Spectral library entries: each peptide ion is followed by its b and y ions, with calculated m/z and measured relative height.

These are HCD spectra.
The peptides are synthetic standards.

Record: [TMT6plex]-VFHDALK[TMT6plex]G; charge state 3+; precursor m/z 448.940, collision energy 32
364.70 : 100 = b4++, 476.31 : 65 = b2, 433.30 : 47 = y2, 400.22 : 33 = b5++, 546.38 : 33 = y3
617.42 : 29 = y4, 307.19 : 26 = b3++, 732.45 : 25 = y5, 329.24 : 13 = b1, 728.39 : 6 = b4
613.37 : 5 = b3, 799.43 : 4 = b5, 435.26 : 3 = y6++, 456.76 : 3 = b6++, 508.79 : 1 = y7++

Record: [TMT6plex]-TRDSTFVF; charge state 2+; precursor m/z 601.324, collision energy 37
469.25 : 100 = b6++, 937.49 : 64 = b6, 518.78 : 59 = b7++, 166.09 : 30 = y1, 395.72 : 23 = b5++
790.43 : 19 = b5, 265.15 : 16 = y2, 1036.56 : 12 = b7, 345.19 : 7 = b4++, 602.35 : 7 = b3
487.32 : 3 = b2, 689.38 : 3 = b4, 871.43 : 3 = y7

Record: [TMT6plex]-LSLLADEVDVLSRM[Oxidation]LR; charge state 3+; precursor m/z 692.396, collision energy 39
842.52 : 100 = b6, 543.37 : 80 = b3, 656.45 : 78 = b4, 971.56 : 59 = b7, 175.12 : 54 = y1
1185.66 : 49 = b9, 430.29 : 39 = b2, 727.49 : 39 = b5, 343.25 : 37 = b1, 445.77 : 32 = y7++
288.20 : 12 = y2, 820.97 : 12 = b13++, 617.33 : 10 = y10++, 678.37 : 10 = y5, 791.46 : 10 = y6
1070.63 : 7 = b8, 1284.72 : 7 = b10, 552.81 : 5 = y9++, 866.97 : 5 = y15++, 894.49 : 2 = b14++
951.03 : 2 = b15++, 1484.84 : 2 = b12

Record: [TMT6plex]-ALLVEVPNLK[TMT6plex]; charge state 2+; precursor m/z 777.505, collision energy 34
700.46 : 100 = y4, 755.49 : 54 = b5, 527.38 : 51 = b3, 414.29 : 46 = b2, 854.55 : 38 = b6
301.21 : 35 = b1, 626.44 : 32 = b4, 376.28 : 24 = y1, 799.52 : 19 = y5, 928.57 : 16 = y6
1027.63 : 12 = y7, 489.36 : 9 = y2, 1140.72 : 7 = y8, 603.40 : 4 = y3, 1253.80 : 4 = y9
1065.65 : 2 = b8, 1178.73 : 2 = b9

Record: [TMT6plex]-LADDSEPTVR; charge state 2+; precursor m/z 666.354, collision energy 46
175.12 : 100 = y1, 472.29 : 98 = y4, 644.35 : 92 = b4, 688.36 : 50 = y6, 343.25 : 41 = b1
529.32 : 41 = b3, 860.42 : 35 = b6, 731.38 : 34 = b5, 803.39 : 21 = y7, 414.29 : 20 = b2
274.19 : 16 = y2, 989.45 : 7 = y9, 601.33 : 4 = y5, 375.24 : 3 = y3, 918.42 : 3 = y8
957.47 : 3 = b7, 1058.52 : 2 = b8

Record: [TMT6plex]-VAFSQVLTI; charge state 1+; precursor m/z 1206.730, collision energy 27
861.50 : 100 = b6, 974.59 : 87 = b7, 762.43 : 54 = b5, 1075.63 : 50 = b8, 547.34 : 27 = b3
634.38 : 19 = b4, 400.28 : 18 = b2, 329.24 : 15 = b1, 878.50 : 2 = y8

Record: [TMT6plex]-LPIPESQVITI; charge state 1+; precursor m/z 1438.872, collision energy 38
343.25 : 100 = b1, 553.39 : 54 = b3, 440.31 : 52 = b2, 994.58 : 14 = b7, 779.49 : 8 = b5
866.52 : 7 = b6, 1093.65 : 6 = b8, 233.15 : 2 = y2, 1206.73 : 2 = b9, 886.49 : 1 = y8